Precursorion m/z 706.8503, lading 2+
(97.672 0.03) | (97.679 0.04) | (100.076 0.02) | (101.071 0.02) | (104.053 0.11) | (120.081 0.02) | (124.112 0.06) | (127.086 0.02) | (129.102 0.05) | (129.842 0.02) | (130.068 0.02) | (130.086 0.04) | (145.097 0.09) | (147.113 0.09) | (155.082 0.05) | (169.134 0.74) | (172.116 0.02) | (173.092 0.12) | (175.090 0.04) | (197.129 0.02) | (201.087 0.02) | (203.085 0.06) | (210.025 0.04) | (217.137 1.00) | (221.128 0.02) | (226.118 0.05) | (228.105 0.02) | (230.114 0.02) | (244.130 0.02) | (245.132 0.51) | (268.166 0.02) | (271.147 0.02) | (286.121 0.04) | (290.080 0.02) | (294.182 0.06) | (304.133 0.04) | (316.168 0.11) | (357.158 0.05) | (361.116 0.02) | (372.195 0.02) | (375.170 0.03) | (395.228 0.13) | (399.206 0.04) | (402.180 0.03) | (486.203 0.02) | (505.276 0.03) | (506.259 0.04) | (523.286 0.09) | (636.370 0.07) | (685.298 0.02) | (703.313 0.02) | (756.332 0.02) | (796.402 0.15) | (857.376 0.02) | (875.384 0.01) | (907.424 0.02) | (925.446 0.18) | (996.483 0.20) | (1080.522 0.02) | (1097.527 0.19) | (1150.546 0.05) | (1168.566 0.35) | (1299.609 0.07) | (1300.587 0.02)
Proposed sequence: IMATAEC(cam)LQTFK
Estimated probability: 99%
Other candidates: none
Elemental formula: C61H101N15O19S2
Mass error: +1.5 ppm
Intensity explained: 76%
Bonds covered: 11 of 11
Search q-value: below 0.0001
From protein: Translation initiation factor IF-2, chloroplastic (LtaPh_2211900, A0A640KHR1)
Residues: 663-674
Neutral mass: 1411.686 Da
Residues whose order the peaks leave open: none
Labelled peaks:
a2: 217.137
b2: 245.132
y10: 1168.566
y8: 996.483
y9: 1097.527
y7: 925.446
y6: 796.402
y3: 395.228
internal-AT: 173.092
immonium M: 104.053
b3: 316.168
y1: 147.113
y4: 523.286
internal-AT-CO: 145.097
y5: 636.370
y11: 1299.609
internal-MA: 203.085
y2: 294.182
y1-H2O: 129.102
y10-H2O: 1150.546
internal-AT-H2O: 155.082
internal-ATA-H2O: 226.118
internal-MAT: 304.133
internal-MA-CO: 175.090
y1-NH3: 130.086
y4-NH3: 506.259
b4-H2O: 399.206
internal-MAT-H2O: 286.121
internal-MATA: 375.170
internal-C(cam)LQ: 402.180
y4-H2O: 505.276
internal-AE: 201.087
internal-ATA: 244.130
internal-AEC(cam): 361.116
immonium Q: 101.071
immonium F: 120.081
internal-EC(cam): 290.080
internal-QT: 230.114

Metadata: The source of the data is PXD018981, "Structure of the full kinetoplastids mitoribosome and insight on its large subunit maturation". Organisms in this study: Leishmania tarentolae and Trypanosoma cruzi cruzi. Proteolysis was carried out with trypsin. The spectra come from Q Exactive, and fragmentation was by HCD.